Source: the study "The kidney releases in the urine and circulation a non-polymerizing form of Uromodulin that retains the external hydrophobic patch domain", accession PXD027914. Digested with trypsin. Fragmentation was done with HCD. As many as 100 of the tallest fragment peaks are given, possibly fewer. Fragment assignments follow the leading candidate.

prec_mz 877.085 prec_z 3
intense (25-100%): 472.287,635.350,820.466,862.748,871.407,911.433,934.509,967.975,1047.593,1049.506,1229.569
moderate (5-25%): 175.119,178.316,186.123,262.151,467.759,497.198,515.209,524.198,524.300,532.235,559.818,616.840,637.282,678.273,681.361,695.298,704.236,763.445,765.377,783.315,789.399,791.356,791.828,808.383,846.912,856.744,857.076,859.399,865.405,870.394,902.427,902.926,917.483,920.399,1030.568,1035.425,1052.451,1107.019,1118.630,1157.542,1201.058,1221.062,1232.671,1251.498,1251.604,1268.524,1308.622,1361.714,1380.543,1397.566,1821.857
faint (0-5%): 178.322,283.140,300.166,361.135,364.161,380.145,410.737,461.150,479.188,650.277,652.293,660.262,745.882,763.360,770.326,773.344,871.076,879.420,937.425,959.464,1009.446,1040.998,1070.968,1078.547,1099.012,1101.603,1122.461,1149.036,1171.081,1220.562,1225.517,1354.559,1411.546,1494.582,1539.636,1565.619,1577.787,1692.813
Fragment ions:
175.119  y1
262.151  y2
472.287  y4
635.350  y5
763.445  y6
820.466  y7
410.737  y7++
934.509  y8
467.759  y8++
1047.593  y9
524.300  y9++
1118.630  y10
559.818  y10++
1232.671  y11
616.840  y11++
1361.714  y12
681.361  y12++
745.882  y13++
1577.787  y14
789.399  y14++
1692.813  y15
846.912  y15++
1821.857  y16
911.433  y16++
967.975  y17++
1049.506  y18++
1107.019  y19++
1157.542  y20++
1201.058  y21++
1229.569  y22++
532.235  b5
695.298  b6
808.383  b7
937.425  b8
1052.451  b9
1268.524  b11
1397.566  b12
791.828  b14++
917.483  y8-NH3
1030.568  y9-NH3
1101.603  y10-NH3
902.427  y16-H2O++
902.926  y16-NH3++
959.464  y17-NH3++
1040.998  y18-NH3++
1149.036  y20-NH3++
1220.562  y22-H2O++
1221.062  y22-NH3++
515.209  b5-NH3
678.273  b6-NH3
791.356  b7-NH3
920.399  b8-NH3
1035.425  b9-NH3
1122.461  b10-NH3
1251.498  b11-NH3
1380.543  b12-NH3
1494.582  b13-NH3
1565.619  b14-NH3
783.315  b14-NH3++
1070.968  b19-NH3++
871.076  precursor-H2O+++
871.407  precursor-NH3+++
186.123  int GK
300.166  int NGK
361.135  int GSTD
380.145  int TDY
461.150  int EDSE
Proposed peptides:
#1 [Carbamyl]-KGSTDYIEDSEENALNGKYPLSR (confidence 0.90)
PTMs: carbamylation on the N-terminus; Calculated mass: 2628.2304 Da; Backbone bonds with an ion: 21 of 22; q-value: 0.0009; Order not fixed by the main ion series: P20-L21